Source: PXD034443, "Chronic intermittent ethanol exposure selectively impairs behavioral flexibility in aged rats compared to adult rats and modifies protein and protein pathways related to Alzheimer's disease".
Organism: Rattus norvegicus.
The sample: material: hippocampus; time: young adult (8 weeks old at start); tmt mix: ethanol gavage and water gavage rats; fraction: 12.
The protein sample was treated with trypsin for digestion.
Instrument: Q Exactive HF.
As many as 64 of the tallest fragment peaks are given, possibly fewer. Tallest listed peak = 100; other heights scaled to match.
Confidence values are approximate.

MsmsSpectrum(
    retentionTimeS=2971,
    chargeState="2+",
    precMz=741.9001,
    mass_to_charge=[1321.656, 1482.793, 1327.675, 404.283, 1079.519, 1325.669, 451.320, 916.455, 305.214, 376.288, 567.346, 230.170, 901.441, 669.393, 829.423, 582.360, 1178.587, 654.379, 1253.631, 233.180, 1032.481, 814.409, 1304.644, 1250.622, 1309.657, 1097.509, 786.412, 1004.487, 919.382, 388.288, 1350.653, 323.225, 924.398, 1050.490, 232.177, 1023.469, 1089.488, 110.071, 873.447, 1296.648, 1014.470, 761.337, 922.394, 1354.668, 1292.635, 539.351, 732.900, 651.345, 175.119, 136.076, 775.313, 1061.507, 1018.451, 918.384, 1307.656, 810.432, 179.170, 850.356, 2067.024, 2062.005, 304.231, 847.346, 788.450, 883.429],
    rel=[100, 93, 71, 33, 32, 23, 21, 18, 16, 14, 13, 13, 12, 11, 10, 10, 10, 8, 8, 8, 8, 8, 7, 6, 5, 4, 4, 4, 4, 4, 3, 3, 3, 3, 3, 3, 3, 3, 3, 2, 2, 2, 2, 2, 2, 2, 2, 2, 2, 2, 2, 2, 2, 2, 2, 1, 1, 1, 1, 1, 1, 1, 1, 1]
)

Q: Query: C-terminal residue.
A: Lysine, i.e. K.

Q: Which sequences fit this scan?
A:
1. [+304.2071]-VYSC[+57.0215]SMK[+304.2071] (0.99)

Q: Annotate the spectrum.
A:
- 1482.793: p
- 404.283: b1
- 1079.519: y6
- 451.320: y1
- 916.455: y5
- 305.214: intact tag
- 376.288: a1
- 567.346: b2
- 901.441: b5
- 669.393: y3
- 829.423: y4
- 582.360: y2
- 654.379: b3
- 1032.481: b6
- 814.409: b4
- 786.412: a4
- 1004.487: a6
- 873.447: a5
- 1014.470: b6-H2O
- 539.351: a2
- 732.900: p-H2O^2+
- 136.076: immonium Y
- 1061.507: y6-H2O
- 883.429: b5-H2O